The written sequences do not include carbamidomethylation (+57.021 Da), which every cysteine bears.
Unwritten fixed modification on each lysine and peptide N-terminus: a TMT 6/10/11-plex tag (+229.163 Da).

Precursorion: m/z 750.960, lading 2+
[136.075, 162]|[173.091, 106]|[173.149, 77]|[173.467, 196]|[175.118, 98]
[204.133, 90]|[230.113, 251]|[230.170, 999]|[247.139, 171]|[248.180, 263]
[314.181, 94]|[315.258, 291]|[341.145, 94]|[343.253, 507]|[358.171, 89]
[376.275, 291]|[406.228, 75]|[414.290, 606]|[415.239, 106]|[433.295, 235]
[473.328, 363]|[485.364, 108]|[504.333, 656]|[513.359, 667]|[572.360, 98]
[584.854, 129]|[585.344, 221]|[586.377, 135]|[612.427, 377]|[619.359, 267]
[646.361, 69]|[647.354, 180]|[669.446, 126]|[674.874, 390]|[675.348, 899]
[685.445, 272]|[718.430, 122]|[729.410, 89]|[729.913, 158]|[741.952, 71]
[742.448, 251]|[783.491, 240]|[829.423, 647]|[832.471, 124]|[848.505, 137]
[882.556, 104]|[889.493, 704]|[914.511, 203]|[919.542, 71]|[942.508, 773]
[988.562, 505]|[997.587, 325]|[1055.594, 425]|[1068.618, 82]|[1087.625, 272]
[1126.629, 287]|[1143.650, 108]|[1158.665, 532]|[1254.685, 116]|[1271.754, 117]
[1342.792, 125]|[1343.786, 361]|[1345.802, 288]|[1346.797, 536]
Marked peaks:
376.28: y1
433.30: y2
504.33: y3
619.36: y4
718.43: y5
832.47: y6
889.49: y7
988.56: y8
1087.63: y9
1158.67: y10
343.25: b1
414.29: b2
513.36: b3
612.43: b4
669.45: b5
783.49: b6
882.56: b7
997.59: b8
1068.62: b9
315.26: a1
485.36: a3
741.95: parent-H2O^2+
742.45: parent-NH3^2+
230.17: intact tag
First choice: IAVVGNVDAGK 99%
Molecular formula: C61[13C]8H119N15[15N]2O19 | Matched intensity: 48% | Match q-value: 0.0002 | Source protein: GTP-binding protein 1-like protein (CTHT_0071710, G0SFQ3) | Neutral mass: 1499.905 Da | Residues the ladder does not order: none

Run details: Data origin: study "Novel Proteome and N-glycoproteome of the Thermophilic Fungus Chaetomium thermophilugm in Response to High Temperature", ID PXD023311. Sampled organism(s): Thermochaetoides thermophila. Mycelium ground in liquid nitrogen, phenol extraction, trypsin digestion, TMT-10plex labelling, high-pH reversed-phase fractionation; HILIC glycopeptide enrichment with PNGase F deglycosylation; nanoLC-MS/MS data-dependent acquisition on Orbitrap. Conditions of this sample: strain: CGMCC 3.17990; material: mycelium; medium: CCM medium; time: 3 days growth; temperature: 30, 50 and 55 °C mixed in one TMT set; fraction: 10. The proteins had been digested by trypsin. Instrument and fragmentation method: Q Exactive Plus, HCD.